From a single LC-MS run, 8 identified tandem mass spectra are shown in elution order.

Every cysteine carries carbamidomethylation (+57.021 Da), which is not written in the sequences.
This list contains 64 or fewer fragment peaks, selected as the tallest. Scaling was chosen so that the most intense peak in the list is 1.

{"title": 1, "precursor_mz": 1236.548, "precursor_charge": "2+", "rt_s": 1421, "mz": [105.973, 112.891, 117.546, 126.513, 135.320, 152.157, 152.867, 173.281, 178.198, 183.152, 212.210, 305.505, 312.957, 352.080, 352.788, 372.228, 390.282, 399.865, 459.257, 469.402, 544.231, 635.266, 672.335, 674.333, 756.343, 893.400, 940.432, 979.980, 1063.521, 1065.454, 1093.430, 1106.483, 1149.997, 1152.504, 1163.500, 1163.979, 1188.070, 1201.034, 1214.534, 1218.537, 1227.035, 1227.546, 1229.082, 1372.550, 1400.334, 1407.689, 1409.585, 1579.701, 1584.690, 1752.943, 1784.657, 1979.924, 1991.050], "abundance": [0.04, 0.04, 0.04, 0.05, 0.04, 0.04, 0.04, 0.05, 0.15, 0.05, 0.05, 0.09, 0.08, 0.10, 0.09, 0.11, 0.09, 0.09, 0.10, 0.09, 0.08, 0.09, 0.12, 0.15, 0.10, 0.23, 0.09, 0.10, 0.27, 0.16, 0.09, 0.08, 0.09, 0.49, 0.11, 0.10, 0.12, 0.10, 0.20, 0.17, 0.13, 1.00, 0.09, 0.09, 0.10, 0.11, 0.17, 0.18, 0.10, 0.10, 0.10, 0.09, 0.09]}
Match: APSEEELHGDQTDFGQGSQSPQK [90%]
Intensity explained: 45%
Annotated peaks: 1227.546 -> p-18^2, 1152.504 -> y21^2, 1063.521 -> y10, 893.400 -> b8, 1579.701 -> y15, 1409.585 -> b13, 1065.454 -> b10, 372.228 -> y3, 1163.500 -> b22^2, 1201.034 -> y22^2, 756.343 -> b7, 459.257 -> y4

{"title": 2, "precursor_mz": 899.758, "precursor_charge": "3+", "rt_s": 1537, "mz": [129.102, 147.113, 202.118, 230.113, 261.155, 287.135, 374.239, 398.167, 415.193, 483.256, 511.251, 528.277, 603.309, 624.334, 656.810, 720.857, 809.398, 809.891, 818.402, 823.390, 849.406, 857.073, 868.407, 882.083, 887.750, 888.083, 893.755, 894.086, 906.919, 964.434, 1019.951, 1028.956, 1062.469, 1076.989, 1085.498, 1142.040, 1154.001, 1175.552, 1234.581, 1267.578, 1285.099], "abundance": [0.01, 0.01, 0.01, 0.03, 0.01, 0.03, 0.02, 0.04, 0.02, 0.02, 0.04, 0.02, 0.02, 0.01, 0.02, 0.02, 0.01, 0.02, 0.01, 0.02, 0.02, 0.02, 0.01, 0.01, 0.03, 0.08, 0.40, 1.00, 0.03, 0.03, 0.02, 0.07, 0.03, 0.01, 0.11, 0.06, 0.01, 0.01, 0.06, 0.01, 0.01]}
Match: QTGQIIEDDQEKHLSQEDNDLNK [99%]
Intensity explained: 94%
Annotated peaks: 894.086 -> p-17^3, 893.755 -> p-18^3, 1085.498 -> y18^2, 1028.956 -> y17^2, 1142.040 -> y19^2, 1234.581 -> y21^2, 398.167 -> b4-17, 511.251 -> b5-17, 1062.469 -> y9, 230.113 -> b2, 964.434 -> y16^2, 906.919 -> y15^2, 287.135 -> b3, 823.390 -> y21^3, 374.239 -> y3, 720.857 -> y12^2, 809.891 -> b14-17^2, 857.073 -> y22^3, 656.810 -> y11^2, 849.406 -> y14^2, 603.309 -> y5, 528.277 -> b5, 415.193 -> b4, 1019.951 -> y17-18^2, 261.155 -> y2, 818.402 -> b14^2, 1154.001 -> b20-17^2, 1285.099 -> y22^2, 868.407 -> b8-17, 1076.989 -> y18-17^2, 129.102 -> y1-18, 624.334 -> b6-17, 809.398 -> b14-18^2, 147.113 -> y1, 202.118 -> a2, 1175.552 -> y10

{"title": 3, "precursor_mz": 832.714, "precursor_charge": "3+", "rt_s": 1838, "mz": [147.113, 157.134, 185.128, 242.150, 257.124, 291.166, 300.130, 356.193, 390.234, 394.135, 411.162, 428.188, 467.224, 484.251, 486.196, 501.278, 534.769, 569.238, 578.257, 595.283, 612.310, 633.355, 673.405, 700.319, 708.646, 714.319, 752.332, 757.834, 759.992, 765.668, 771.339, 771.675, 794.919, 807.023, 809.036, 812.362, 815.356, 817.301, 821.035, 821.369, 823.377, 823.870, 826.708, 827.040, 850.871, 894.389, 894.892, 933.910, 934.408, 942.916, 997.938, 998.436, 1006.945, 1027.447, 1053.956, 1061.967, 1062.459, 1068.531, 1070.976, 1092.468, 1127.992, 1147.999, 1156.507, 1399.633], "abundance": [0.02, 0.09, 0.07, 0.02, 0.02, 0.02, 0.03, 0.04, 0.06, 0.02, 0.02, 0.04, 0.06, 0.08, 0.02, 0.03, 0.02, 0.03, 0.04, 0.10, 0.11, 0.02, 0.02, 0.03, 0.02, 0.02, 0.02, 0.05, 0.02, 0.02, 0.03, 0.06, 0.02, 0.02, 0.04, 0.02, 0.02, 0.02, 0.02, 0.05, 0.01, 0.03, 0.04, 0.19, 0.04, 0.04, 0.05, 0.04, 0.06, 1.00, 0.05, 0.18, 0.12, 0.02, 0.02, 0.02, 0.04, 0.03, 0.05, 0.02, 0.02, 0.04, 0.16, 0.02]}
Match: ALGNQQPSWDSEDSSNFKDVGSK [99%]
Intensity explained: 87%
Annotated peaks: 942.916 -> y17^2, 827.040 -> p-17^3, 998.436 -> y18-17^2, 1156.507 -> y21^2, 1006.945 -> y18^2, 612.310 -> b6, 595.283 -> b6-17, 157.134 -> a2, 484.251 -> b5, 185.128 -> b2, 771.675 -> y21^3 iso1, 934.408 -> y17-17^2, 390.234 -> y4, 467.224 -> b5-17, 757.834 -> y14^2, 1070.976 -> y19^2, 997.938 -> y18-18^2, 894.892 -> y16^2 iso1, 933.910 -> y17-18^2, 826.708 -> p-18^3, 1062.459 -> y19-17^2, 356.193 -> b4, 809.036 -> y22^3, 850.871 -> y15^2, 894.389 -> y16^2, 428.188 -> internal GNQQ, 1147.999 -> y21-17^2, 771.339 -> y21^3, 300.130 -> internal GNQ, 700.319 -> y13^2, 1068.531 -> y10, 291.166 -> y3, 534.769 -> y10^2, 257.124 -> internal QQ, 1053.956 -> b19^2, 147.113 -> y1, 242.150 -> b3, 633.355 -> y6, 486.196 -> internal PSWD, 1127.992 -> y20^2, 752.332 -> y20^3, 1399.633 -> y13, 1061.967 -> y19-18^2

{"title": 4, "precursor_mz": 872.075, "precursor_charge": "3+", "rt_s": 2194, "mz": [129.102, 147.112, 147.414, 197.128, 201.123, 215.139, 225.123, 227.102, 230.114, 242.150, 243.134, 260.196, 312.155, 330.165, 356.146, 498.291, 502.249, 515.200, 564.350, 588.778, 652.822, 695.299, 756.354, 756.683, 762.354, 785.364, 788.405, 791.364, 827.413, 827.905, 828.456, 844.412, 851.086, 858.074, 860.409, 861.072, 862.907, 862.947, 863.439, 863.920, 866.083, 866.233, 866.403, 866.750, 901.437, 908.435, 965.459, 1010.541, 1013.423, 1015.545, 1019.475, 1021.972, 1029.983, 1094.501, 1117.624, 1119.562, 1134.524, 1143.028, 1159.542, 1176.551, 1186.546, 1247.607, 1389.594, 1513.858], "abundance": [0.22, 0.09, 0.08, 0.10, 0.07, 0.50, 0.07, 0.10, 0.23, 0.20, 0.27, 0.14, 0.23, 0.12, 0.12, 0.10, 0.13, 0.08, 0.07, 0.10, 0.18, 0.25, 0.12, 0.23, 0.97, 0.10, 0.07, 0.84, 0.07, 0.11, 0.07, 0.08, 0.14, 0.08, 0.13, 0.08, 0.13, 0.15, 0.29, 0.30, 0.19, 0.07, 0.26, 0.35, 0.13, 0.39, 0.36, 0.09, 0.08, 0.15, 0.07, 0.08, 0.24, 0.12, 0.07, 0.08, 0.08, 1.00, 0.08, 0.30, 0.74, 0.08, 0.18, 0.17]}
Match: EISPEENGPEEVKPVDEMETDLK [90%]
Intensity explained: 61%
Annotated peaks: 1143.028 -> y20^2, 762.354 -> y20^3, 791.364 -> y21^3, 1186.546 -> y21^2, 215.139 -> a2, 908.435 -> y16^2, 965.459 -> y17^2, 1176.551 -> y10, 243.134 -> b2, 866.403 -> p-17^3, 1029.983 -> y18^2, 312.155 -> b3-18, 129.102 -> y1-18, 866.083 -> p-18^3, 652.822 -> y11^2, 260.196 -> y2, 1094.501 -> y19^2, 330.165 -> b3, 356.146 -> internal PEE, 227.102 -> internal PE, 588.778 -> y10^2, 197.128 -> internal PV, 147.112 -> y1, 1134.524 -> y20-17^2, 225.123 -> b2-18, 201.123 -> internal IS

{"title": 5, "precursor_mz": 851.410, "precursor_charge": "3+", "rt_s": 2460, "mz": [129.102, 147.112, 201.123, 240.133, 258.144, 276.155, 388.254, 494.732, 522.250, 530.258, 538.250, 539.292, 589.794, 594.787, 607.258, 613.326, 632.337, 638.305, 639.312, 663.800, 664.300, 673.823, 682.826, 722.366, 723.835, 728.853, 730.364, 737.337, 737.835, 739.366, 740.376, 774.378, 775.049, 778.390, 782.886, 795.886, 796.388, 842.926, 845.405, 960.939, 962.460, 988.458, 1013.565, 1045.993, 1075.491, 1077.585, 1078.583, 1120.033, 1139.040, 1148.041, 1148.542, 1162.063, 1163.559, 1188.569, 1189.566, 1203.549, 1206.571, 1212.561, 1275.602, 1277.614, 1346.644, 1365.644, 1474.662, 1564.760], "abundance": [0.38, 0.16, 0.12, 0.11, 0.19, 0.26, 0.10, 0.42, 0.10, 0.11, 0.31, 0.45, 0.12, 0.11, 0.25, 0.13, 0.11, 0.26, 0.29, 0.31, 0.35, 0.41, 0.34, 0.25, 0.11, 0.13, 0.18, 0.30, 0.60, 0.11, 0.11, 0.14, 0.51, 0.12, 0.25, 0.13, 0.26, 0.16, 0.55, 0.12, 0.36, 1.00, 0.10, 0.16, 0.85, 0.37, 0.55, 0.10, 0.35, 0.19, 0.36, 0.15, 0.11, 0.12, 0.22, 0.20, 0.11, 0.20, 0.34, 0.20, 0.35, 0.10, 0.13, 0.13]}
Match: KEGFGLSENPFASLSPDEQKDEK [99%]
Intensity explained: 62%
Annotated peaks: 988.458 -> y8, 1075.491 -> y9, 845.405 -> p-18^3, 494.732 -> y8^2, 673.823 -> y12^2, 129.102 -> y1-18, 1148.542 -> y21^2 iso1, 962.460 -> b9, 1139.040 -> b21^2, 1346.644 -> y12, 682.826 -> b13^2, 1275.602 -> y11, 538.250 -> y9^2, 639.312 -> b12^2, 276.155 -> y2, 638.305 -> y11^2, 782.886 -> b15^2, 1212.561 -> y22^2, 1277.614 -> b12, 1203.549 -> b22^2, 1148.041 -> y21^2, 258.144 -> b2, 730.364 -> b14-18^2, 1045.993 -> y19^2, 147.112 -> y1, 774.378 -> b15-17^2, 795.886 -> y14^2, 1564.760 -> b15, 201.123 -> internal LS, 1188.569 -> y10, 960.939 -> y17^2, 594.787 -> y10^2, 240.133 -> b2-18, 632.337 -> b6, 530.258 -> b10^2, 739.366 -> b14^2, 1206.571 -> b11

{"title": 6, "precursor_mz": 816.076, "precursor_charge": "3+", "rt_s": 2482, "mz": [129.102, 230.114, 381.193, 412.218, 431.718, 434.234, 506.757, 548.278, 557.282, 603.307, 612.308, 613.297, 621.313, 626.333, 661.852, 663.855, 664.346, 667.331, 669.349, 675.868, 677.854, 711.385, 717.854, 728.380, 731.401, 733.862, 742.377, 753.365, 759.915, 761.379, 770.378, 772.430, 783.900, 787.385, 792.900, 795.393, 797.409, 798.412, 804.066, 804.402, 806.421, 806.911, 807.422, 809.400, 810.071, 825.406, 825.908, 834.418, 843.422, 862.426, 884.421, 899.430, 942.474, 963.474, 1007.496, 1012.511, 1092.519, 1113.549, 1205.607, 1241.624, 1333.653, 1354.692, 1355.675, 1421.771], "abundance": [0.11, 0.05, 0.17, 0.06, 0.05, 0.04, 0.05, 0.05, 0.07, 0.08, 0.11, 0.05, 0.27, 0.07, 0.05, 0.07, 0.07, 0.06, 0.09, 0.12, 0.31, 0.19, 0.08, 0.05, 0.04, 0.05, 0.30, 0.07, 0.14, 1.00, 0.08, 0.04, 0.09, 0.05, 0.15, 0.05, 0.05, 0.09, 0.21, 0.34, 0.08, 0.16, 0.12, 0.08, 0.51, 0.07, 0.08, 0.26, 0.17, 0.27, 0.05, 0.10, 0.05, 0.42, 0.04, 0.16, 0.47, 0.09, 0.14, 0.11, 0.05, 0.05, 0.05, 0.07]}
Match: PDAKPENFITQIETTPTETASR [99%]
Intensity explained: 69%
Annotated peaks: 761.379 -> y7, 810.071 -> p-18^3, 1092.519 -> y10, 963.474 -> y9, 677.854 -> b12^2, 742.377 -> b13^2, 862.426 -> y8, 621.313 -> b11^2, 834.418 -> b15-18^2, 381.193 -> y7^2, 843.422 -> b15^2, 1012.511 -> b9, 792.900 -> b14^2, 1205.607 -> y11, 612.308 -> b11-18^2, 1241.624 -> b11, 899.430 -> b8, 669.349 -> b12-17^2, 783.900 -> b14-18^2, 1113.549 -> b10, 603.307 -> y11^2, 717.854 -> y13^2, 557.282 -> b10^2, 412.218 -> b4, 667.331 -> y12^2, 230.114 -> internal TQ, 548.278 -> b10-18^2, 431.718 -> y8^2, 506.757 -> b9^2, 942.474 -> b17^2, 1354.692 -> b12, 733.862 -> b13-17^2, 1333.653 -> y12, 434.234 -> y4

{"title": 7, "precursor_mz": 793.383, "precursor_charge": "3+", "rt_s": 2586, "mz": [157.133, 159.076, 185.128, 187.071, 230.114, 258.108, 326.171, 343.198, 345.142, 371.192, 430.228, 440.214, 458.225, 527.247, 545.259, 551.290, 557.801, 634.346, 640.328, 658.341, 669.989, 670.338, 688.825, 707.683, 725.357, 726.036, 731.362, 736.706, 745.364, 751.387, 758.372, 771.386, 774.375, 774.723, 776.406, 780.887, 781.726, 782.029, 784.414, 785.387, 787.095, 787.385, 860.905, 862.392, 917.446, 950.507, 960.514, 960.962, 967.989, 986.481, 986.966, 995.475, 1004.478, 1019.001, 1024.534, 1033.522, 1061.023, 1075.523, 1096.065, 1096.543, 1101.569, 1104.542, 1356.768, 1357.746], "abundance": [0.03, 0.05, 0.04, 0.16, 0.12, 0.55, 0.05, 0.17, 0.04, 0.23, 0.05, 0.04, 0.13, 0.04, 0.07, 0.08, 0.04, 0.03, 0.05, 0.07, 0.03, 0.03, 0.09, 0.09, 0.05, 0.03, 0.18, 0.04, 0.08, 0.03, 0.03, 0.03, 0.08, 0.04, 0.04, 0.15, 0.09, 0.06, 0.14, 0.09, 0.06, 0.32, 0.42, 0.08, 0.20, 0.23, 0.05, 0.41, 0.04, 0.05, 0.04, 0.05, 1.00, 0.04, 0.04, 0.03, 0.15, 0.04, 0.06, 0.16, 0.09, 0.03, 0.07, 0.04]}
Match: GEALSSLCALSDVTISTCHASAK [90%]
Intensity explained: 73%
Annotated peaks: 1004.478 -> y19^2, 258.108 -> b3, 860.905 -> y16^2, 960.962 -> y18^2, 787.385 -> p-18^3, 371.192 -> b4, 917.446 -> y17^2, 731.362 -> y21^3, 343.198 -> a4, 1096.543 -> y21^2, 187.071 -> b2, 1061.023 -> y20^2, 780.887 -> y15^2, 458.225 -> b5, 230.114 -> a3, 688.825 -> y13^2, 707.683 -> y20^3, 745.364 -> y14^2, 774.375 -> y22^3, 658.341 -> b7, 545.259 -> b6, 995.475 -> y19-18^2, 640.328 -> b7-18, 159.076 -> a2, 430.228 -> a5, 440.214 -> b5-18, 527.247 -> b6-18, 185.128 -> internal AL, 1075.523 -> y10, 157.133 -> internal AL-28

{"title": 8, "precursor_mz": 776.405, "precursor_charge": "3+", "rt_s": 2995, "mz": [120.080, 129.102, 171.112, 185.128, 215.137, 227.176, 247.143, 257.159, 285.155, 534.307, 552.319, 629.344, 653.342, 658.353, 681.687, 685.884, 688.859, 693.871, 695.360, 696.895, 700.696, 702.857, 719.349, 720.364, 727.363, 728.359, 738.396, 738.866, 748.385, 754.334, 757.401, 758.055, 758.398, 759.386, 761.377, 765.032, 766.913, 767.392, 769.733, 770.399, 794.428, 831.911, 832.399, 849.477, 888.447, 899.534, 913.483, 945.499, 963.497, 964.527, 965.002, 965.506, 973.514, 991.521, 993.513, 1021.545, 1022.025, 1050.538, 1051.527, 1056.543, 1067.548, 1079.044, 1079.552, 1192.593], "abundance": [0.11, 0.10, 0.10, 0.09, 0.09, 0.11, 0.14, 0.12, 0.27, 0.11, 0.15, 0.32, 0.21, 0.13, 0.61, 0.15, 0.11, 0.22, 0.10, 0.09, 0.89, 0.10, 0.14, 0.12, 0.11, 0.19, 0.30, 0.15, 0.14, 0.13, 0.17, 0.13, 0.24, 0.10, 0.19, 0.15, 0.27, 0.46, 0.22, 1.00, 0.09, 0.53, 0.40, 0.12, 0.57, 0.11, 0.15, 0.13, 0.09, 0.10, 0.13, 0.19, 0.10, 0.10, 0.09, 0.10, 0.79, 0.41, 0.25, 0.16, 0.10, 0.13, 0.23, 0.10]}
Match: GGLGPGLISVLHISGTQESDFSR [90%]
Intensity explained: 44%
Annotated peaks: 770.399 -> p-18^3, 700.696 -> y20^3, 1022.025 -> y19^2, 888.447 -> y16^2, 831.911 -> y15^2, 1050.538 -> y20^2, 738.396 -> y21^3, 285.155 -> b4, 965.506 -> y18-17^2 iso1, 757.401 -> y22^3, 552.319 -> b7, 738.866 -> y13^2, 965.002 -> y18-17^2, 257.159 -> a4, 120.080 -> immonium F, 534.307 -> b7-18, 973.514 -> y18^2

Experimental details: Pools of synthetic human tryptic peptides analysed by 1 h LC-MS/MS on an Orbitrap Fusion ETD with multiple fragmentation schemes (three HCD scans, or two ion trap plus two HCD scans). Experimental condition: run type: standard. Spectra were acquired by HCD fragmentation. Origin: chemical peptide synthesis.